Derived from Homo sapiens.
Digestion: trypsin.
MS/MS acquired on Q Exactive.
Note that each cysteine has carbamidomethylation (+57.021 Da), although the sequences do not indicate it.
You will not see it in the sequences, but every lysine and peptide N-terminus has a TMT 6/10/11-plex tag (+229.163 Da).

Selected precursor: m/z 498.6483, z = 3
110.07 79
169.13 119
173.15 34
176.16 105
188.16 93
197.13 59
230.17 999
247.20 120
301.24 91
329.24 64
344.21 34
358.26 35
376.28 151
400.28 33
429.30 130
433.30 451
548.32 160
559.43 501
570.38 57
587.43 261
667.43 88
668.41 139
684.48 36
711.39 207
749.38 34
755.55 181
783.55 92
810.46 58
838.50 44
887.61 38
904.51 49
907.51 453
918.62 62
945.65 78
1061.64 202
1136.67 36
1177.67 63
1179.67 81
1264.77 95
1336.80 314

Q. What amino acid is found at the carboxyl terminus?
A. K (lysine).

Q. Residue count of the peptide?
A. Residue count: 7.

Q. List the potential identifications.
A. KPVYDGK
Estimated probability: 0.99

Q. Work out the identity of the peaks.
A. internal PV-CO (169.13) | internal PV (197.13) | whole tag (230.17) | y(1)-H2O (358.26) | y(1) (376.28) | y(2) (433.30) | y(3) (548.32) | a(1) (559.43) | b(1) (587.43) | b(2) (684.48) | y(4) (711.39) | a(3) (755.55) | b(3) (783.55) | y(5) (810.46) | y(6) (907.51) | b(5) (1061.64)

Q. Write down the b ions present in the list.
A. b1, b2, b3 and b5.